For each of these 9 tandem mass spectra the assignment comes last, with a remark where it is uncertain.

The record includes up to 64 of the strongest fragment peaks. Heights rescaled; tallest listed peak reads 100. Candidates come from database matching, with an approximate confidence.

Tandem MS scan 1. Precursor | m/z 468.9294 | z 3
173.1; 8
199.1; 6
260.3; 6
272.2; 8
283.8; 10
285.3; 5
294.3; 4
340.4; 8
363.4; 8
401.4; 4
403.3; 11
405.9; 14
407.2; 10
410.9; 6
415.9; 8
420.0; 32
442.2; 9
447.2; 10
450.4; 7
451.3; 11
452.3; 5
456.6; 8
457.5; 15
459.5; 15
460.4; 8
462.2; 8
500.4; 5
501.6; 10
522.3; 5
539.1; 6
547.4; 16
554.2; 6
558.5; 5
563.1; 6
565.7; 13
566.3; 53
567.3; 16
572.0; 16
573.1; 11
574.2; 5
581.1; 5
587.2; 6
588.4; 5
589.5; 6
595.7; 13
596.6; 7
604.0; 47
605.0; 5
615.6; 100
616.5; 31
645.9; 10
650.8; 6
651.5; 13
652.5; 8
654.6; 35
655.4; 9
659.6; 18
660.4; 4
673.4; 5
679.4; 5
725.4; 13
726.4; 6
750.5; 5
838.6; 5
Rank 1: VGKPTELIYMPR isolated at M+1
Est. probability: 99%
Lower-ranked matches: none
Annotated peaks:
b11++	615.6
y4	566.3
b8++	420.0
y4 13C	567.3
b7	725.4
y3	403.3
y4++	283.8
b9++	501.6
y2	272.2
b7++	363.4
b7 13C	726.4
y5	679.4
b8	838.6
b3	285.3

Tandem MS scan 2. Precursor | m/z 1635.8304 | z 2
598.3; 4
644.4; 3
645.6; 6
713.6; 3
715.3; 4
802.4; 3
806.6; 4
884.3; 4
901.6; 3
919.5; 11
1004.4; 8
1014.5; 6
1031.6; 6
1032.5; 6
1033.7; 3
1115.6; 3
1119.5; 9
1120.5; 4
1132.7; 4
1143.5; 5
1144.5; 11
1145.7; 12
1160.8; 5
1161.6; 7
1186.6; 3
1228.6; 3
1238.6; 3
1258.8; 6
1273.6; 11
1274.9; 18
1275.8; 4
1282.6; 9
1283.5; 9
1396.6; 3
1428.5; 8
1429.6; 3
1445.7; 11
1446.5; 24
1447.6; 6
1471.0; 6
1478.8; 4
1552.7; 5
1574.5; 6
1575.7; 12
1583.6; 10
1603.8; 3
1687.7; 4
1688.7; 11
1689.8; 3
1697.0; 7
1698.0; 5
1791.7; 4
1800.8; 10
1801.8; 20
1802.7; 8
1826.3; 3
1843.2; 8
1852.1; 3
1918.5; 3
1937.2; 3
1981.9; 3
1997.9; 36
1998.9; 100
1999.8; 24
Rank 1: IGLEEFTQ(deam)ILEPVLLEYYDTGNTEEVVR
Est. probability: 90%
Lower-ranked matches: none
Annotated peaks:
b11	1274.9
b10	1145.7
b8	919.5
y12	1445.7
b14	1583.6
y15	1800.8
y11	1282.6
y11 13C	1283.5
y10	1119.5
y12-NH3	1428.5
b15	1697.0
b9	1032.5
b9-H2O	1014.5
b13	1471.0
b15 13C	1698.0
b11 13C	1275.8
y6-NH3	715.3
y14	1687.7
y10 13C	1120.5
y12-NH3 13C	1429.6
b8-H2O	901.6

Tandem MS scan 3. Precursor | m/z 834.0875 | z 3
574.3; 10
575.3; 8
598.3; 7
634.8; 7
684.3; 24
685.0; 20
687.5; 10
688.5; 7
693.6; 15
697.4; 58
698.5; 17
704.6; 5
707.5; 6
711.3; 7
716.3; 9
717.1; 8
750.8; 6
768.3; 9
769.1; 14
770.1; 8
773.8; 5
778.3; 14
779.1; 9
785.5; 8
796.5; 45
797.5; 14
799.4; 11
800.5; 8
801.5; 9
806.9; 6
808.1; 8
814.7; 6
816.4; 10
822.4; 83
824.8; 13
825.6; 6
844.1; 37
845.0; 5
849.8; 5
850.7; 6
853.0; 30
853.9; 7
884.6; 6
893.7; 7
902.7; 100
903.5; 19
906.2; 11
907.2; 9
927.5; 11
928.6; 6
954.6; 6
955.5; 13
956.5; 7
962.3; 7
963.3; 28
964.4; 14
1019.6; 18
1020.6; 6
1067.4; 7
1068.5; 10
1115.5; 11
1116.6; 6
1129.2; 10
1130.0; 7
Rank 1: LTWGGVGNPSSETVSTMVPLN(deam)GAPK
Est. probability: 50%
Lower-ranked matches: none
Annotated peaks:
b18++	902.7
y7	697.4
y8	796.5
b17-H2O++	844.1
b17++	853.0
y7 13C	698.5
b14++	693.6
y8 13C	797.5
y11	1115.5
y9	927.5
b23++	1129.2
b8	785.5
y9 13C	928.6
y11 13C	1116.6

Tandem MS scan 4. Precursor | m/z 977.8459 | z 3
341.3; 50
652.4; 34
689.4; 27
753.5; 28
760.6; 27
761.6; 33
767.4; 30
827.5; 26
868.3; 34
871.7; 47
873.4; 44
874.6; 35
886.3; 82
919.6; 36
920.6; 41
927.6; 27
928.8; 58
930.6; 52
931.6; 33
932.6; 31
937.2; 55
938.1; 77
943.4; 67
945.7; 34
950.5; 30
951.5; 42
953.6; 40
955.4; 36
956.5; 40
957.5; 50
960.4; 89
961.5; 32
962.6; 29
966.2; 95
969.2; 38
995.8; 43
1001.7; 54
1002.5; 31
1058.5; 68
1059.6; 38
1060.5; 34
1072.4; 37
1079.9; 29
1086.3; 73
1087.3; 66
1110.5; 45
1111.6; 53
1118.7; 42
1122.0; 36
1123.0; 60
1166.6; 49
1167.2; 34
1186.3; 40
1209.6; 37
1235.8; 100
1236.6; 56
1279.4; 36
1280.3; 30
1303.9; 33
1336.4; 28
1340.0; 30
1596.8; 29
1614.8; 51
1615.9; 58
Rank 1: YGSPSRPSQ(deam)TIGVLGAGLMGAGIAQVSIDK
Est. probability: 40%
Lower-ranked matches: YGSPSRPSQTIGVLGAGLMGAGIAQ(deam)VSIDK, probability 5%
Positional isomers that this scan does not fully resolve.
Annotated peaks (best match):
b26++	1235.8
b20++	966.2
y11	1058.5
y10 or b21++	1001.7
y9	930.6
y8	873.4
b25++	1186.3
y11 13C	1059.6
b27++	1279.4
b24++	1122.0
y9 13C	931.6
y6	689.4
y7	760.6

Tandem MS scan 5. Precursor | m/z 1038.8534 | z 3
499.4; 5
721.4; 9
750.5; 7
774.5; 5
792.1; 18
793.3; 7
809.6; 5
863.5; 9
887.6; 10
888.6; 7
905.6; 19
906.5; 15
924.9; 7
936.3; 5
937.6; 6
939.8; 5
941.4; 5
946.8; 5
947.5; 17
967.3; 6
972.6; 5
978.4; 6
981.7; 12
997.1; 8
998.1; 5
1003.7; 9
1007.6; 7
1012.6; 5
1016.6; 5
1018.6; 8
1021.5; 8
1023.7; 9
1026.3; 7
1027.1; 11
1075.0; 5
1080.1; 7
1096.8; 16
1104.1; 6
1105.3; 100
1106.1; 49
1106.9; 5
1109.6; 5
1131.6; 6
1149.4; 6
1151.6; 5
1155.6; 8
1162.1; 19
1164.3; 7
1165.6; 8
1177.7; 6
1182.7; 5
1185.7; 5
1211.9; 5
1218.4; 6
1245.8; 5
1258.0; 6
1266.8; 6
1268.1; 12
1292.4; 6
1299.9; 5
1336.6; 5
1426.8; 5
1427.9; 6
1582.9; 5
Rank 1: LWTDYIIPYTIDSSLSNDQNSVDVINK isolated at M+1
Est. probability: 70%
Lower-ranked matches: LWTDYIIPYTIDSSLSN(deam)DQNSVDVINK, probability 20%
The extra dalton could be deamidation or an isotope peak.
Annotated peaks (best match):
y20++	1105.3
b7	905.6
b7-H2O	887.6
b9	1165.6
y10	1131.6
b10	1266.8
y23++	1299.9
y9	1016.6
y11	1245.8

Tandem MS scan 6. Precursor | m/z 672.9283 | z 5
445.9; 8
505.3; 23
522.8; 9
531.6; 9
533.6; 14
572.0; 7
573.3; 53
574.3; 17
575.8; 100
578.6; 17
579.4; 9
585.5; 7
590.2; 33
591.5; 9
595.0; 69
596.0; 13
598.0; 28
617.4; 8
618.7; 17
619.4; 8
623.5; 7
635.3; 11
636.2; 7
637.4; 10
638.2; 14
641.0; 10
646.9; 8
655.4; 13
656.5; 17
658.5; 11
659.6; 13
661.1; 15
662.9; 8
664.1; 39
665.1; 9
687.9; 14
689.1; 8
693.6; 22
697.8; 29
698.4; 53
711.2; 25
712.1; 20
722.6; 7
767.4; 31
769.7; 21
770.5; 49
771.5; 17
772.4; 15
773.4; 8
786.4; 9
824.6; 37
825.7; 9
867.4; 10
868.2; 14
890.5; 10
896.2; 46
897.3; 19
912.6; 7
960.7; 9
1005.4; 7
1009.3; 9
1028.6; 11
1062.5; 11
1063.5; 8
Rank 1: TKEDVPGYN(deam)GPANPEGPVYSVPVKDNPPHER
Est. probability: 80%
Lower-ranked matches: none
Annotated peaks:
y10++	595.0
b5	573.3
y16++	896.2
y23+++	824.6
y21+++	767.4
b5 13C	574.3
y5	635.3
b10	1062.5
b8	890.5
y15++	867.4
y17++	960.7
y18++	1009.3
b10 13C	1063.5
b8++	445.9
b9	1005.4
b18++	912.6

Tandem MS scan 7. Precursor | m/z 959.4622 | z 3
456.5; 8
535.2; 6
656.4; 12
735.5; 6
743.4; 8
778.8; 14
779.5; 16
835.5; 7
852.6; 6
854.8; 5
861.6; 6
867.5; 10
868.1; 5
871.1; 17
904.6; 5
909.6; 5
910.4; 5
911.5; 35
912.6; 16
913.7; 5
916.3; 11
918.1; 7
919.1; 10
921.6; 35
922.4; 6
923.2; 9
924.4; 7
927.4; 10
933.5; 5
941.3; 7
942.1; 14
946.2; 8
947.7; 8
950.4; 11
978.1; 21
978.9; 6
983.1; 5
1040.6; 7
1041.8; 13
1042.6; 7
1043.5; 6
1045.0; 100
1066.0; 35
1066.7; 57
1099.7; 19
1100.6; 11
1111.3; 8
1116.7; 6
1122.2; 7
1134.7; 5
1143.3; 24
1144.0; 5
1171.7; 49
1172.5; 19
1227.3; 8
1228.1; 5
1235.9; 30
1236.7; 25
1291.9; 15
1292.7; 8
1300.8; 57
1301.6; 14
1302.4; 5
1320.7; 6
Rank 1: YIEEGSN(deam)QITAISKGDEEPASPEAARL
Est. probability: 60%
Lower-ranked matches: YIEEGSNQ(deam)ITAISKGDEEPASPEAARL, probability 40%
Positional isomers that this scan does not fully resolve.
Annotated peaks (best match):
y25++	1300.8
y23++	1171.7
y18++	921.6
y9	911.5
y24++	1235.9
y22++	1143.3
y19++	978.1
y21++	1099.7
y17++	871.1
y9 13C	912.6
y25-H2O++	1291.9
y15++	778.8
y20++	1041.8
y6	656.4
b17++	919.1
y25+++	867.5
y7	743.4
y16++	835.5
y10	1040.6
y14++	735.5
b4	535.2
b12	1320.7

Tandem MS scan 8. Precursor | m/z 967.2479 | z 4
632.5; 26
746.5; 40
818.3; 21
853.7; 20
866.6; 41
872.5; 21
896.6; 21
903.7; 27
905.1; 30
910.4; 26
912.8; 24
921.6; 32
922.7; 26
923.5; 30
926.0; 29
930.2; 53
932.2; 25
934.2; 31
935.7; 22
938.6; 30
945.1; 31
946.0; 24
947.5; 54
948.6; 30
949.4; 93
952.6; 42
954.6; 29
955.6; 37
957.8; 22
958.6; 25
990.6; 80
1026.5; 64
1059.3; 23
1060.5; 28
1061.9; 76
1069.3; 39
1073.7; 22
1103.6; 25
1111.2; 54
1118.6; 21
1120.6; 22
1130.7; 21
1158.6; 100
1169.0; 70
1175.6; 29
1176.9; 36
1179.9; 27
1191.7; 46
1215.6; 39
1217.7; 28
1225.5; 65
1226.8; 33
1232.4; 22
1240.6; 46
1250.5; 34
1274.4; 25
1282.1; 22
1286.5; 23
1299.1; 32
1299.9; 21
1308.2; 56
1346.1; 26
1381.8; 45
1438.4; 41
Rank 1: TNIPFLLNVLQHDQFLSGVVDTYFIDENPQLFK isolated at M+1
Est. probability: 80%
Lower-ranked matches: none
Annotated peaks:
y8	990.6
b23++	1308.2
b16++	947.5
b24++	1381.8
b25++	1438.4
y6	746.5
b19++	1069.3
y10	1250.5
b16-H2O++	938.6
b22-H2O++ or y31+++	1217.7
y30+++	1179.9
y5	632.5
y9	1103.6
b8-NH3	896.6
b20++	1118.6

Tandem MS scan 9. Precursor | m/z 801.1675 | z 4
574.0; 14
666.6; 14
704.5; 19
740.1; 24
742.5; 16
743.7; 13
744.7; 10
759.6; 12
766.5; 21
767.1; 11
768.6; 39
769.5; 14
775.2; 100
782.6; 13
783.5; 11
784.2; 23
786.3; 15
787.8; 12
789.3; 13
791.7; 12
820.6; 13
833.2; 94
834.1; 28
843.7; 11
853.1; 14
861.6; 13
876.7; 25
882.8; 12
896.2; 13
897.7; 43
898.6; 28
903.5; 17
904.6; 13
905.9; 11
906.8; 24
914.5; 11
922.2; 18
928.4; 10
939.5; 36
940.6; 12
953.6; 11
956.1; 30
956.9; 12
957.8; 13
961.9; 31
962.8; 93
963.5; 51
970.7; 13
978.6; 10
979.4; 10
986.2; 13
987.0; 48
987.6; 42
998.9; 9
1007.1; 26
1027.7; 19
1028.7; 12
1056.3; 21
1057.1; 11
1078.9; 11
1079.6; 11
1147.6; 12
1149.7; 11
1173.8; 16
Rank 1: none found

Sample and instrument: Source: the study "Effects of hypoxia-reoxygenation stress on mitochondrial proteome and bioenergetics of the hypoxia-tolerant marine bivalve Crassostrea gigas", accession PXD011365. Derived from Magallana gigas. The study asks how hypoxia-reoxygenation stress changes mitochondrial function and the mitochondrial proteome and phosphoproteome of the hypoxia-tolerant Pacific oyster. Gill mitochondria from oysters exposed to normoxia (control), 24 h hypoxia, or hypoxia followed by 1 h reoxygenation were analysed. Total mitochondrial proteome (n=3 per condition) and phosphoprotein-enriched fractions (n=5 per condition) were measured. Enzyme used for proteolysis: trypsin. Expect fragment mass errors of up to 0.5 m/z.